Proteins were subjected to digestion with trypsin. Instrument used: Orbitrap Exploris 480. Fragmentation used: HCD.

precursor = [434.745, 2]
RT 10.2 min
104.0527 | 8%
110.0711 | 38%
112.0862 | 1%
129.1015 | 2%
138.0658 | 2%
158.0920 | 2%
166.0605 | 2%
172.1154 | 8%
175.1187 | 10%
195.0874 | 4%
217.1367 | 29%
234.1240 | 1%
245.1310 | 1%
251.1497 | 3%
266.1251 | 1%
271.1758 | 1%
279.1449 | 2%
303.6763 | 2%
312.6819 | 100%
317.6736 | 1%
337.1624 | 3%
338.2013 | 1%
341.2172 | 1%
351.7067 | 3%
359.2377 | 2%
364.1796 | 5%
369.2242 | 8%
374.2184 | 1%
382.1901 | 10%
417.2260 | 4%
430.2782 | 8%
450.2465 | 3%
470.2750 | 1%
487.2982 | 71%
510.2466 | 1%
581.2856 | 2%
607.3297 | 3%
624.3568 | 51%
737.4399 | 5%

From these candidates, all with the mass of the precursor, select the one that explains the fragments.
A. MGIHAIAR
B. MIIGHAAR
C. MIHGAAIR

Option C: MIHGAAIR.

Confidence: almost certain, 99%
Marked peaks:
104.05: imm M
110.07: imm H
112.09: imm R-NH3
158.09: y1-NH3
175.12: y1
195.09: int. HG
217.14: a2
245.13: b2
251.15: int. IH
266.13: int. HGA
271.18: y2-NH3
312.68: y6(2+)
337.16: int. HGAA
359.24: y3
364.18: b3-H2O
369.22: y7(2+)
382.19: b3
430.28: y4
470.28: y5-NH3
487.30: y5
510.25: b5
581.29: b6
607.33: y6-NH3
624.36: y6
737.44: y7